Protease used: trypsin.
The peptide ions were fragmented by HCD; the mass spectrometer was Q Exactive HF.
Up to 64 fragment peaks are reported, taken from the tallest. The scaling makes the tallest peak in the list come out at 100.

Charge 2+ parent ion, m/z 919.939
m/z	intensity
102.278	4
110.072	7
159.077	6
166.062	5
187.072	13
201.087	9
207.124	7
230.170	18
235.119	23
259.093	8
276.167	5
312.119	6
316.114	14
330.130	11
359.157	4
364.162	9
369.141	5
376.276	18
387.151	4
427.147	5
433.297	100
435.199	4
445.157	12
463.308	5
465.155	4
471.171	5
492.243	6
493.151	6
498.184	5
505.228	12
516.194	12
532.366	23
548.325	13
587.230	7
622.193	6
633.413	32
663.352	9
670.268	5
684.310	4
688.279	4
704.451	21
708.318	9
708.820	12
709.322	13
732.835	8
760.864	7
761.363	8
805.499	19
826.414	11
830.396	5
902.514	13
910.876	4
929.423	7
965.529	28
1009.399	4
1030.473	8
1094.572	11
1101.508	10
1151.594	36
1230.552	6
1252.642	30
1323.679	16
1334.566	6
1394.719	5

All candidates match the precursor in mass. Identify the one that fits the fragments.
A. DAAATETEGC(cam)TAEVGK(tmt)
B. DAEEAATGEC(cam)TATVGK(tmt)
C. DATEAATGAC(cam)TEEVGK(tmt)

Option: B; peptide: DAEEAATGEC(cam)TATVGK(tmt). In terms of matched b and y ions, the counts are 4 for A, 18 for B and 4 for C.

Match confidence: near certain, 99%
Peak labels:
433.297,y2
1151.594,y9
633.413,y4
1252.642,y10
965.529,y7
532.366,y3
704.451,y5
805.499,y6
376.276,y1
230.170,whole tag
1323.679,y11
316.114,b3
187.072,b2
445.157,b4
516.194,b5
330.130,int AEE
1094.572,y8
201.087,int AE
259.093,int EE
587.230,b6
312.119,int AEE-H2O
159.077,a2
498.184,b5-H2O
1394.719,y12
427.147,b4-H2O
670.268,b7-H2O
359.157,int ATGE
688.279,b7